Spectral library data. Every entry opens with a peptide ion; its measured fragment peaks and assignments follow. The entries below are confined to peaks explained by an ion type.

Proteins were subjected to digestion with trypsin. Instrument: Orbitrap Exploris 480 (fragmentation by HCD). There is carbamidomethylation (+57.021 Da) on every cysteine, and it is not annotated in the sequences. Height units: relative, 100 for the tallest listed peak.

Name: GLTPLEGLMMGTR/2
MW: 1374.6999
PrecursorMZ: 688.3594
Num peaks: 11
143.12 71 a2
171.11 60 b2
175.12 23 y1
272.16 20 b3
464.23 17 y4
552.78 33 y10++
595.26 20 y5
765.37 65 y7
894.41 76 y8
1007.49 47 y9
1104.55 100 y10
Estimated confidence: very high, 99%